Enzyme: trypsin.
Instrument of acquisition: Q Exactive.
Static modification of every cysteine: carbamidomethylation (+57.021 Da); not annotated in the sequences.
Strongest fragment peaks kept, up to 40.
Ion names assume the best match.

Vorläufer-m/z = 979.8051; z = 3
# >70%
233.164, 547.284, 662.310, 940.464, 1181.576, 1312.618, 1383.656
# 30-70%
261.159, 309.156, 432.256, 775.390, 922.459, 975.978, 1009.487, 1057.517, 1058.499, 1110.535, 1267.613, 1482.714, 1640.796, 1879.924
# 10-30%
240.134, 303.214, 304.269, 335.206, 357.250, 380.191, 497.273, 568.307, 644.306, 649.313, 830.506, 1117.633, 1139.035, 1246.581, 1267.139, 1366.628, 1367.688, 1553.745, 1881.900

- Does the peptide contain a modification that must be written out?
  Yes; deamidation on N24.

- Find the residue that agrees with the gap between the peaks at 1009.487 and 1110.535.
  The gap equals 101.048 and corresponds to threonine (T), which has a residue mass of 101.048.

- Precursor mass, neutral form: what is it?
  Computed: 2936.393 Da. Method: (m/z − 1.00728) × 3.

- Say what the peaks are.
  y2 +KR	303.214
y3 +E	432.256
y4 +D	547.284
y5 +N[+0.9840]	662.310
y6 +L	775.390
y7 +F	922.459
y8 +S	1009.487
y9 +T	1110.535
y10 +A	1181.576
y11 +M	1312.618
y12 +A	1383.656
y13 +V	1482.714
y14 +A	1553.745
y15 +S	1640.796
y18 +PAA	1879.924
y18++	940.464
y19++ +A	975.978
y20++ +Y	1057.517
y21++ +Y	1139.035
y24++ +GSA	1246.581
b2 +FL	261.159
b10	1058.499
b7-NH3	644.306
b14-H2O	1366.628
a2	233.164
int APA	240.134
int PAASAV	497.273

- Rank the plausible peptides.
  FLGQGSAYYAPAASAVAMATSFLN[+0.9840]DEKR
Certainty: high, 99%
Competing matches: none

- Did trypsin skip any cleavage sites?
  The missed-cleavage count is 1, with no cut after K27.

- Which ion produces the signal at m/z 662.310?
  That's y5 at m/z 662.310, in other words the last 5 residues (NDEKR), charge 1+.